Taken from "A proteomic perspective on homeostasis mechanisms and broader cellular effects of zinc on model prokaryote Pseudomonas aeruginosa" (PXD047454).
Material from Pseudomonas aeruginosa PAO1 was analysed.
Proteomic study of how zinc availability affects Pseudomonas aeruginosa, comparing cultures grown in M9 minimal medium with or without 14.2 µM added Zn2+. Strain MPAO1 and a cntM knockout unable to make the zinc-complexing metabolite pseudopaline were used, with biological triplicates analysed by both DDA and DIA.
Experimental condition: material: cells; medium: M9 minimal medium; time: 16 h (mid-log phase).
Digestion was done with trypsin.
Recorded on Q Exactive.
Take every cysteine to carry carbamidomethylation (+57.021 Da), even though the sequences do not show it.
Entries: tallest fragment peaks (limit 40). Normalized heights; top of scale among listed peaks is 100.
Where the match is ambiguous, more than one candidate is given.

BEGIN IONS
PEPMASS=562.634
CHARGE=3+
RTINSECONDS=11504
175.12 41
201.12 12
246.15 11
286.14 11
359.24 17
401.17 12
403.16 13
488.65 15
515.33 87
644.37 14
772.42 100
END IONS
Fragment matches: y1 175.12; y2 246.15; int(DLG) 286.14; y3 359.24; int(DLGD) 401.17; b3 403.16; y5 515.33; y6 644.37; y8 772.42
Ranked matches:
1. TWDLGDIIGAEGVLAR [fairly high, 90%]
Mods: none; Formula: C75H120N20O24; Calculated monoisotopic mass: 1684.8784 Da; Bond coverage: 7 of 15; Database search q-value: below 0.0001; Precursor neutral mass: 1684.880 Da; Residues the ladder does not order: T1-D3, L4-I8, G9-A10, G12-V13